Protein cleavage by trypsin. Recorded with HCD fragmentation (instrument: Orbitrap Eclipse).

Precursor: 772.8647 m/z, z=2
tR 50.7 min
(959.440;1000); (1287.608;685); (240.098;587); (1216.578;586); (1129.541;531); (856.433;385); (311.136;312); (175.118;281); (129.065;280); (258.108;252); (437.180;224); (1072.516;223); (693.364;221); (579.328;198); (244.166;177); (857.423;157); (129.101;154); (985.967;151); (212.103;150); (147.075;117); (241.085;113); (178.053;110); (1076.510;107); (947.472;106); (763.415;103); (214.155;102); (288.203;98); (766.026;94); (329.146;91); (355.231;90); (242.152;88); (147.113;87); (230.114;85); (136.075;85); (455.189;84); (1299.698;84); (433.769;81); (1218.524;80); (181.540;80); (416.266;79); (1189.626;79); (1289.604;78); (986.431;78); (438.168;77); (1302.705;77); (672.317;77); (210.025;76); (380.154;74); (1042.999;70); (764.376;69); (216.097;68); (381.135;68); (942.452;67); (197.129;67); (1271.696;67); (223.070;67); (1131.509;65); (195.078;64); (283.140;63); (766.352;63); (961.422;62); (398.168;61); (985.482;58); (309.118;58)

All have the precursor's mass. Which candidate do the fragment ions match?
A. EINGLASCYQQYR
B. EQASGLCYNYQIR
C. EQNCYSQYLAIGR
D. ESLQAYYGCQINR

It's B: EQASGLCYNYQIR. Matched fragment ions of the b and y series: 2 for A, 13 for B, 4 for C and 1 for D.

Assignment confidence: 99%
Annotated peaks: 136.075 [imm Y], 175.118 [y(1)], 214.155 [int. QI-CO], 216.097 [int. ASG], 230.114 [a(2)], 240.098 [b(2)-H2O], 241.085 [b(2)-NH3], 242.152 [int. QI], 258.108 [b(2)], 288.203 [y(2)], 311.136 [b(3)-H2O], 329.146 [b(3)], 398.168 [b(4)-H2O], 416.266 [y(3)], 455.189 [b(5)-H2O], 579.328 [y(4)], 693.364 [y(5)], 856.433 [y(6)], 959.440 [y(7)], 1072.516 [y(8)], 1129.541 [y(9)], 1216.578 [y(10)], 1287.608 [y(11)]